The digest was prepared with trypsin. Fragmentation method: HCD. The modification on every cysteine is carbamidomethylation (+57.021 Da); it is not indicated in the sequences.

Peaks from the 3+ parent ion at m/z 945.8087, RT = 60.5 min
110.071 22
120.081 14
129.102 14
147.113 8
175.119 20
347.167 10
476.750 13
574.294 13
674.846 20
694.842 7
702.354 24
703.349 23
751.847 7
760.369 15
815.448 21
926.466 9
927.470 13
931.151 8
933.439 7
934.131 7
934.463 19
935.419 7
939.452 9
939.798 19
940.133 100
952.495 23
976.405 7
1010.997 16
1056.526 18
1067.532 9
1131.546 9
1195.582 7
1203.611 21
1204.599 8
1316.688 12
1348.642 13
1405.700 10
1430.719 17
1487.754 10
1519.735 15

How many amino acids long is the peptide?
25 residues long.

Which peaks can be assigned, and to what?
y1 at 175.12, y3 at 347.17, y5 at 574.29, y6 at 702.35, y7 at 815.45, y8 at 952.50, y8(2+) at 476.75, y12(2+) at 674.85, y13 at 1405.70, y13(2+) at 703.35, y14 at 1519.74, y14(2+) at 760.37, b9 at 1056.53, b10 at 1203.61, b11 at 1316.69, b12 at 1430.72, b13 at 1487.75, b18(2+) at 1011.00, b19(2+) at 1067.53, b20(2+) at 1131.55, b21(2+) at 1195.58, y13-NH3(2+) at 694.84, y14-NH3(2+) at 751.85, precursor-H2O(3+) at 939.80, precursor-NH3(3+) at 940.13, H immonium at 110.07, F immonium at 120.08

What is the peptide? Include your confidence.
1. TNRLAELEEFINGPNNAHIQQVGDR - 99%